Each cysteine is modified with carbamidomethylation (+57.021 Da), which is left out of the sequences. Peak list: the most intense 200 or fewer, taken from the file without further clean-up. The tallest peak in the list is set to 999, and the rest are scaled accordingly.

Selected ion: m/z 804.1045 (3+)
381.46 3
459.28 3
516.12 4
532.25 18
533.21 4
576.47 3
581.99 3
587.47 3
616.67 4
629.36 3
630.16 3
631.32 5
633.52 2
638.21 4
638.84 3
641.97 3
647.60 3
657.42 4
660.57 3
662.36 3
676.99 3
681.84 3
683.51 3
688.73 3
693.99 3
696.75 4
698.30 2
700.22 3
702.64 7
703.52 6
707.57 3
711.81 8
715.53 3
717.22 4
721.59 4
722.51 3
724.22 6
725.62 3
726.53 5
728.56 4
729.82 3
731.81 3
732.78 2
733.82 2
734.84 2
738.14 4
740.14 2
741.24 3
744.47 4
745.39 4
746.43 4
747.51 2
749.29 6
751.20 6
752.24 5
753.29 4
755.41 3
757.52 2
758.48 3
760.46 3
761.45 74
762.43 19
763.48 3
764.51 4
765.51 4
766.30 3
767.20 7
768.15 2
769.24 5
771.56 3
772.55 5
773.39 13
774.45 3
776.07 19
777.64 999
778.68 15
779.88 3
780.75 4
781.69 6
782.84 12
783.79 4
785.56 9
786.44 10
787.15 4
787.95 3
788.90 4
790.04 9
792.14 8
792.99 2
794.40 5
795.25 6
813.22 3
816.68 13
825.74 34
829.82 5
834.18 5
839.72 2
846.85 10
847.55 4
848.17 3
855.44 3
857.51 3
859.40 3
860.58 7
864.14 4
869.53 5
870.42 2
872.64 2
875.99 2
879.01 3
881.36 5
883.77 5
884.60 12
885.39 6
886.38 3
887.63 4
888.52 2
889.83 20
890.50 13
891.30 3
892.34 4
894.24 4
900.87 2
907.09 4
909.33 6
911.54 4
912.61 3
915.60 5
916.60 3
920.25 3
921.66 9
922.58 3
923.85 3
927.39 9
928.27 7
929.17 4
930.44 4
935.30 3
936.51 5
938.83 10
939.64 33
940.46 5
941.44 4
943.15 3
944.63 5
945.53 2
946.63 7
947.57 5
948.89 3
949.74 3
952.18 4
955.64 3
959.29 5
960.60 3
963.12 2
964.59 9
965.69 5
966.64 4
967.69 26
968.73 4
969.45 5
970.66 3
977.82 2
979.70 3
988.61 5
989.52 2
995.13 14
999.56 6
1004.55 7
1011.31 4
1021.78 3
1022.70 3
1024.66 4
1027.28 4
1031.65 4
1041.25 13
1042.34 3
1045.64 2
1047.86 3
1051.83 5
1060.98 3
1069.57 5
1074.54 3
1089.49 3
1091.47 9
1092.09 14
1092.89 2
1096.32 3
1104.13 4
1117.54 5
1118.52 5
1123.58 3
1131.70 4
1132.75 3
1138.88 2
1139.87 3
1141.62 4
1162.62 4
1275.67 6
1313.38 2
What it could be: {"EVTFGPILSHVLEQVPAAFDIK": 0.90}
PTMs: none
Chemical formula: C113H176N26O32
Precursor error: -1.1 ppm
Share of listed intensity explained: 53%
Bond coverage: 3 of 21
Labelled peaks:
- 761.45: y7
- 762.43: y7 isotope
- 777.64: y14++
- 967.69: y18++

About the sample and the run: This sample is of Magallana gigas origin. Sample details: material: gill mitochondria; extract: phosphoprotein-enriched mitochondrial proteins. Cleavage enzyme: trypsin. The method of fragmentation was CID. MS2 resolution: low (0.5 m/z tolerance).